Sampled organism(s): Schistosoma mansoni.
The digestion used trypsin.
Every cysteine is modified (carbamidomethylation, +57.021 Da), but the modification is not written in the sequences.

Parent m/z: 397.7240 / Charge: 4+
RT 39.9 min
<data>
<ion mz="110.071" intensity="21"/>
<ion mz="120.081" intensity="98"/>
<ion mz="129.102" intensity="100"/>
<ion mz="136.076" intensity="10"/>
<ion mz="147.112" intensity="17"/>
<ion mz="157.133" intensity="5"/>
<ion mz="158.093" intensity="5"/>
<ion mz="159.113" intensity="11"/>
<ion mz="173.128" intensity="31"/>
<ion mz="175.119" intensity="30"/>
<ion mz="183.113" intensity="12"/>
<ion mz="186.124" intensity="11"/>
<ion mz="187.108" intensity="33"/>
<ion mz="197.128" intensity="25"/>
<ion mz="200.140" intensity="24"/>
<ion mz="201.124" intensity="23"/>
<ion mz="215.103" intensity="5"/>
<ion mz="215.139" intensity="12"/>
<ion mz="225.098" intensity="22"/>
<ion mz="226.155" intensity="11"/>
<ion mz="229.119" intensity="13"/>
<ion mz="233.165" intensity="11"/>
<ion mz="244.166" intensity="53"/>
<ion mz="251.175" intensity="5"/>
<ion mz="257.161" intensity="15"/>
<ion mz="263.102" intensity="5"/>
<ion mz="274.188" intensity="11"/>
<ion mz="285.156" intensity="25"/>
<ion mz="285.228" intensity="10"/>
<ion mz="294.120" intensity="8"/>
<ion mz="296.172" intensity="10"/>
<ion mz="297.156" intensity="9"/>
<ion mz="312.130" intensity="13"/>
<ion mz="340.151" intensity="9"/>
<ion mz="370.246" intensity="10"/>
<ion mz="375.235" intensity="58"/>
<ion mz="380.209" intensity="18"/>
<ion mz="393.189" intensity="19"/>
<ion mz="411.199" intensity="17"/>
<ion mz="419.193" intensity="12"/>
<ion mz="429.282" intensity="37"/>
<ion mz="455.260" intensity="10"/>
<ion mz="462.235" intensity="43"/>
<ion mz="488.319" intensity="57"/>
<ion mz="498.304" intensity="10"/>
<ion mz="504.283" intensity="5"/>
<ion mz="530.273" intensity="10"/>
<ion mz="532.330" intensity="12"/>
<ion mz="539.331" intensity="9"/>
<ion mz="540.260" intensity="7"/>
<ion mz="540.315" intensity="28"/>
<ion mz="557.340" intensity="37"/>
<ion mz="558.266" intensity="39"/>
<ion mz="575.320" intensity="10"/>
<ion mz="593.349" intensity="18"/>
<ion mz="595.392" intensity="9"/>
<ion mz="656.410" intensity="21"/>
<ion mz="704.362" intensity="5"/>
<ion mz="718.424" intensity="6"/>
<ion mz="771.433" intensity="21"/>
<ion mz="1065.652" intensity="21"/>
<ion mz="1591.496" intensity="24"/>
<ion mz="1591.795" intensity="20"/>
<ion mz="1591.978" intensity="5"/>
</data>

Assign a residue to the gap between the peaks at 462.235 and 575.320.
With a residue mass of 113.084, leucine or isoleucine (L/I) matches the gap of 113.085.

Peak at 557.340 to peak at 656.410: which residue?
The match is valine (V): gap 99.070, residue mass 99.068.

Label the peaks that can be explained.
129.102 (y1-H2O); 120.081 (immonium F); 244.166 (y2); 462.235 (b4); 429.282 (y4); 557.340 (y5); 540.315 (y5-NH3); 285.156 (internal VQG); 200.140 (b2); 656.410 (y6); 771.433 (y7); 147.112 (y1); 183.113 (b2-NH3); 226.155 (y2-H2O); 575.320 (b5); 704.362 (b6); 504.283 (internal KFDI)

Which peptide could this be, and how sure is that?
1. AKFDIELDVQGKPK [99%]

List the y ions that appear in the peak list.
y1, y2, y4, y5, y6 and y7.

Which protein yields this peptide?
Hemicentin-1 (A0A5K4FDL1), residues 1021 to 1034.

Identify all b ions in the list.
b2, b4, b5 and b6.

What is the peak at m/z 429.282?
Ion y4 is the peak at m/z 429.282: the last 4 residues (GKPK), charge 1+.